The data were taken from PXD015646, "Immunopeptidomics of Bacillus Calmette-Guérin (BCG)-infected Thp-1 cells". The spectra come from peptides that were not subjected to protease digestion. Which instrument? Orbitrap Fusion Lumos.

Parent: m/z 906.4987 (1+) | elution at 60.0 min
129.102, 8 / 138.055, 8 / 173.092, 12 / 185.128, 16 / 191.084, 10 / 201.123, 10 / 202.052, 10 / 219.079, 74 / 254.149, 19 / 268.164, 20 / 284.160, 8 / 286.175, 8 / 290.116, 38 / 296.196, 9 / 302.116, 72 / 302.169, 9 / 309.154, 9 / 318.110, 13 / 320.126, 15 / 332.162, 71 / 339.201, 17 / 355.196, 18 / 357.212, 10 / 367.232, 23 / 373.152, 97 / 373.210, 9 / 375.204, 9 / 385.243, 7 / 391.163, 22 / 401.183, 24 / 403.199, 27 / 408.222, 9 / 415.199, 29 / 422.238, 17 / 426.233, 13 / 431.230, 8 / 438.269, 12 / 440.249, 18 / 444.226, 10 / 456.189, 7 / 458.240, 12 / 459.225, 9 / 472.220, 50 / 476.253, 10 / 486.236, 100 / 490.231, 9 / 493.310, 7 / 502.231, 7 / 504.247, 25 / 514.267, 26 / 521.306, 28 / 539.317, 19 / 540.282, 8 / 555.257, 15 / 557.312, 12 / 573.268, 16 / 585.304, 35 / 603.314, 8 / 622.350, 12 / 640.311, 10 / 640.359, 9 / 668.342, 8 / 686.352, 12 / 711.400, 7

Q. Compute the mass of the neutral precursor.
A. Using (m/z − 1.00728) × 1, the mass is 905.491 Da.

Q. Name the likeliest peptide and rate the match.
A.
1) IAM(ox)ATVTAL 99%

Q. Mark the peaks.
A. b5-18 at 486.236, M(ox)AT-18 internal at 302.116, b3 at 332.162, AM(ox)A internal at 290.116, b6-18 at 585.304, b4 at 403.199, b5 at 504.247, AM(ox)AT internal at 391.163, b3-64 at 268.164, b6-64 at 539.317, b5-64 at 440.249, b4-64 at 339.201, b2 at 185.128, M(ox)AT internal at 320.126, b7-18 at 686.352, a5 at 476.253, ATVT internal at 373.210, a4 at 375.204, TVT internal at 302.169, TVT-18 internal at 284.160, b6 at 603.314, y3-18 at 286.175, y4-18 at 385.243, b8-64 at 711.400

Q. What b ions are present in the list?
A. b2, b3, b4, b5 and b6.

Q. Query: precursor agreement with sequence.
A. The deviation from the calculated m/z of 906.4965 is +2.4 ppm.

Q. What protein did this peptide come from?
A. Fructose-bisphosphate aldolase C (ALDOC, P09972, Homo sapiens), residues 249 to 257 (shared; other genes: 1).

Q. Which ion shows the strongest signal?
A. m/z: 486.236 | Ion: b5-18 | Description: the first 5 residues (IAMAT), charge 1+ after loss of water